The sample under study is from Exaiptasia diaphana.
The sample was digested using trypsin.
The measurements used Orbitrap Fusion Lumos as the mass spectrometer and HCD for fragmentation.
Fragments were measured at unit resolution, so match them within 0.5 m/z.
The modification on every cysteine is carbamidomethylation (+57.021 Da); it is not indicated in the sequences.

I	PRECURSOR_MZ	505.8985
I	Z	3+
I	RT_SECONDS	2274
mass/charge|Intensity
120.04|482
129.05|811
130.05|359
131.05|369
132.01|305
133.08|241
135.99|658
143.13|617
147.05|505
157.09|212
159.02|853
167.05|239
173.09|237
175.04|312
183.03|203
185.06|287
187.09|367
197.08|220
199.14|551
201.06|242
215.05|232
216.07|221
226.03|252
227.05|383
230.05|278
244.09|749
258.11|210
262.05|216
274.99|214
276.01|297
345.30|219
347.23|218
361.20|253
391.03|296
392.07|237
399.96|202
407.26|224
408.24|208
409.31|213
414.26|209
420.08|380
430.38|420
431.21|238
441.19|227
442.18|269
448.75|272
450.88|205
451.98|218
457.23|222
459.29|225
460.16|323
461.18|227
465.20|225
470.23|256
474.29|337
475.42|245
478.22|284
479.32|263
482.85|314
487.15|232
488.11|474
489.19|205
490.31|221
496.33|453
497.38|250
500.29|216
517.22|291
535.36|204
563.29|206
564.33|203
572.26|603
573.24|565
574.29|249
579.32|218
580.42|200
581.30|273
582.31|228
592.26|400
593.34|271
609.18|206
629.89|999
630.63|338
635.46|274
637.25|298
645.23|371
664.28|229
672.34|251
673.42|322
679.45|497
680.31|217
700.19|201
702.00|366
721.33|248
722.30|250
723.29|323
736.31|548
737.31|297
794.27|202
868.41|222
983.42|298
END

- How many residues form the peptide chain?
  Length: 13 residues.

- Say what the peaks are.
  147.05 = y1 +K, 244.09 = y2 +P, 407.26 = y3 +Y, 535.36 = y4 +K, 592.26 = y5 +G, 721.33 = y6 +E, 361.20 = y6^2+, 868.41 = y7 +F, 983.42 = y8 +D, 572.26 = y9^2+ +C, 629.89 = y10^2+ +D, 679.45 = y11^2+ +V, 723.29 = y12^2+ +S, 159.02 = b2 +AS, 258.11 = b3 +V, 129.05 = y1-H2O, 517.22 = y4-H2O, 131.05 = a2, 230.05 = a3, 120.04 = imm(F), 135.99 = imm(Y)

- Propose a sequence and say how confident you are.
  ASVDCDFEGKYPK
Confidence: secure
Next best: none in contention

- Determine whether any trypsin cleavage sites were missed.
  Cleavage was missed after K10, for a total of 1.